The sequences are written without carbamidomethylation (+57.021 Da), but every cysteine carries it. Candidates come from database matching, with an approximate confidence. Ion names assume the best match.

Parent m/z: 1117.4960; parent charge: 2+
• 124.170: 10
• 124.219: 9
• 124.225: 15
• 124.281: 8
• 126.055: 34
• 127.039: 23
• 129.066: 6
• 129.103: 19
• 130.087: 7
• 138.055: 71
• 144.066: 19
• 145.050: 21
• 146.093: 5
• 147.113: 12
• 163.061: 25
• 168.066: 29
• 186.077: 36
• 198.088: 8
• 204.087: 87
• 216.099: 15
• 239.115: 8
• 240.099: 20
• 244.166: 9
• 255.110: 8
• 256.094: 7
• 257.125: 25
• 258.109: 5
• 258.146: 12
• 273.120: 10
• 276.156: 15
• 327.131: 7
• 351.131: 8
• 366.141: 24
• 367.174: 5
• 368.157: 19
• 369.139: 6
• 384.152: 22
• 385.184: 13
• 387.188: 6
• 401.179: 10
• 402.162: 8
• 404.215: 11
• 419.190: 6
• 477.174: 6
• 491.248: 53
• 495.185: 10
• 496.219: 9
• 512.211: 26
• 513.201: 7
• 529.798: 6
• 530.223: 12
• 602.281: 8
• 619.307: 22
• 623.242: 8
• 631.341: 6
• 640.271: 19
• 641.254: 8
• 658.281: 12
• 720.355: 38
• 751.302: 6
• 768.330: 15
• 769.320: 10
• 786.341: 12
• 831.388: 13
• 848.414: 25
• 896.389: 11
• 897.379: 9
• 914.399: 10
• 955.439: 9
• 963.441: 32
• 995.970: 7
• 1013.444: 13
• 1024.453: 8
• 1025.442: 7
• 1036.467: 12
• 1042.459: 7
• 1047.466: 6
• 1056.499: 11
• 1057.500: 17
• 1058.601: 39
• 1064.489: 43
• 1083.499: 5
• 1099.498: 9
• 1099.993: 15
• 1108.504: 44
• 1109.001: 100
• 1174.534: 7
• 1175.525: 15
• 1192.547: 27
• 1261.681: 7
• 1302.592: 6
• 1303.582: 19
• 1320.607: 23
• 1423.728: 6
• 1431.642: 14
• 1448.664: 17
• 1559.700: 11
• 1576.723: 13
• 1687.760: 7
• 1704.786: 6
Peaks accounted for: y1 +K (147.11); y2 +E (276.16); y3 +Q (404.22); y4 +S (491.25); y5 +Q (619.31); y6 +T (720.36); y7 +Q (848.41); y8 +D (963.44); y9 +T (1064.49); y10 +Q (1192.55); y11 +Q (1320.61); y12 +Q (1448.66); y13 +Q (1576.72); y14 +Q (1704.79); b4 (402.16); b5 +Q (530.22); b6 +Q (658.28); b7 +Q (786.34); b8 +Q (914.40); b9 +Q (1042.46); y1-H2O (129.10); y1-NH3 (130.09); y2-H2O (258.15); y3-NH3 (387.19); y5-NH3 (602.28); y7-NH3 (831.39); y9-NH3 (1047.47); y10-H2O (1174.53); y10-NH3 (1175.53); y11-H2O (1302.59); y11-NH3 (1303.58); y12-NH3 (1431.64); y13-NH3 (1559.70); y14-NH3 (1687.76); b3-H2O (256.09); b4-H2O (384.15); b5-H2O (512.21); b5-NH3 (513.20); b6-H2O (640.27); b6-NH3 (641.25); b7-H2O (768.33); b7-NH3 (769.32); b8-H2O (896.39); b8-NH3 (897.38); precursor-H2O²⁺ (1108.50); int SQ-H2O (198.09); int SQ (216.10); int QE-H2O (240.10); int GSQ-H2O (255.11); int QQ (257.13); int QE (258.11); int GSQ (273.12); int QQQ (385.18); int GSQQ (401.18); precursor-H2O²⁺ 13C (1109.00)
Proposed peptides:
1) EGSQQQQQQQTDQTQSQEK (firm, 99%)
Formula: C86H140N30O40
Theoretical neutral mass: 2232.9843 Da
Source protein: Heat shock protein 70-5 (101742213, I6XKQ0)
Location: 667-685
Measured neutral mass: 2232.977 Da

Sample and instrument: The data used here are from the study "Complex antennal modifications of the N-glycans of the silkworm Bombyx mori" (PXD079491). Biological source: Bombyx mori. Experimental condition: extract: HILIC glycopeptide enrichment, trypsin in-solution digest. Enzyme used for proteolysis: trypsin. The mass spectrometer used was Q Exactive HF, with HCD as the fragmentation method.